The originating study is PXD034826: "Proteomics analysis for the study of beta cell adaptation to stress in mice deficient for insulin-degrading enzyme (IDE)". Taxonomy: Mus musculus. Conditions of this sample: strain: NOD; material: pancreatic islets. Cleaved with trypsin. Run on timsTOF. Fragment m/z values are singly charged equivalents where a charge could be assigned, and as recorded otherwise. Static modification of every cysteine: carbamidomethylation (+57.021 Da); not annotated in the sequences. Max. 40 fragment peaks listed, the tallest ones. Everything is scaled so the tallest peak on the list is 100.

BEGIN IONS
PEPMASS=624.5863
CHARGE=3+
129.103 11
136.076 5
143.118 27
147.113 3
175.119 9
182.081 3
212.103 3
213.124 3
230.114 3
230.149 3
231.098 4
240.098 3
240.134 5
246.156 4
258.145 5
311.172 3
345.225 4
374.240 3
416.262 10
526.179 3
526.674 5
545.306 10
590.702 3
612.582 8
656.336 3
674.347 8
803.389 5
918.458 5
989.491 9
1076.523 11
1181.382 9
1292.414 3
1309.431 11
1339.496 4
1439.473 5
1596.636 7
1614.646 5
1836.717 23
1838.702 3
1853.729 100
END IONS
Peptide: QEEKEEEEEEEAVAR, carrying a calcium ion in place of two protons (+37.947 Da) at an undetermined site - 0.90
Protein's organism: Mus musculus | Measured neutral mass: 1870.737 Da
Ions assigned:
175.119,y1
230.114,a2
240.098,b2-H2O
246.156,y2
345.225,y3
416.262,y4
526.179,b8-H2O(2+)
526.674,b8-NH3(2+)
545.306,y5
590.702,b9-H2O(2+)
656.336,y6-H2O
674.347,y6
803.389,y7
1181.382,b9-NH3
1309.431,b10-H2O
1339.496,y11-H2O
1439.473,b11-NH3
1596.636,y13-H2O
1614.646,y13